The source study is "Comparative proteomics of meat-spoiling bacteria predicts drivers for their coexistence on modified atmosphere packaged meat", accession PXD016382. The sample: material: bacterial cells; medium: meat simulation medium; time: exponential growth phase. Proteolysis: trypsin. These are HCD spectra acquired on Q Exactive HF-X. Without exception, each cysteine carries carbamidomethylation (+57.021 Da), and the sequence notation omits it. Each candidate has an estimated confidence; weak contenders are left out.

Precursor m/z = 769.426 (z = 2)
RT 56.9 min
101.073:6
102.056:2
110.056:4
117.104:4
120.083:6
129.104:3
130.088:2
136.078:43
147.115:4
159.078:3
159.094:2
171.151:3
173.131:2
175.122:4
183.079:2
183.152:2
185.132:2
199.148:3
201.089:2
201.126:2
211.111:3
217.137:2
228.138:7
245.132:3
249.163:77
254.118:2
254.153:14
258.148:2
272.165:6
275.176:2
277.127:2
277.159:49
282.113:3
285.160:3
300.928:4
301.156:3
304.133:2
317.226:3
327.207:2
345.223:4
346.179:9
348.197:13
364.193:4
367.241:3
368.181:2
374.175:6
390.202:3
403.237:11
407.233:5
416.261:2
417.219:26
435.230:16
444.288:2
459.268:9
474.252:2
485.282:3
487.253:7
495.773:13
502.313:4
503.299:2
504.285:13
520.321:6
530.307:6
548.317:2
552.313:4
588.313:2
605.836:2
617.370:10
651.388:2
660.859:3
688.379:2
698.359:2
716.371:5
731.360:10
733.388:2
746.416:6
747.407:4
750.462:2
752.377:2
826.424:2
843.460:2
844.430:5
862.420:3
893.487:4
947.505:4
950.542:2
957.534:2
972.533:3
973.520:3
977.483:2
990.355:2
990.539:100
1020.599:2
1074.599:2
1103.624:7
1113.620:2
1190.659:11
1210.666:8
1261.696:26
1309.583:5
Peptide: YIASLPFELTGAQK - 0.99
Modifications: none | Calculated mass: 1536.8188 Da | Intensity explained: 74% | Bonds covered: 11 of 13 | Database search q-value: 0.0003 | Observed mass: 1536.837 Da | Order taken from the database: Y1-I2, G11-A12
Labelled peaks:
y1 147.115
y2 275.176
y4 403.237
y5 504.285
y6 617.370
y7 746.416
y8 893.487
y9 990.539
y9 2+ 495.773
y10 1103.624
y10 2+ 552.313
y11 1190.659
y12 1261.696
b2 277.159
b3 348.197
b4 435.230
b5 548.317
y1-H2O 129.104
y1-NH3 130.088
y2-NH3 258.148
y5-NH3 487.253
y9-H2O 972.533
y9-NH3 973.520
b4-H2O 417.219
b5-H2O 530.307
a2 249.163
a4 407.233
a5 520.321
int AS 159.078
int SL-CO 173.131
int IA 185.132
int SL 201.126
int PF-CO 217.137
int PF 245.132
int IAS-H2O 254.153
int IAS 272.165
int PFE 374.175
int PFELT 588.313
imm(Q) 101.073
imm(E) 102.056
imm(F) 120.083
imm(Y) 136.078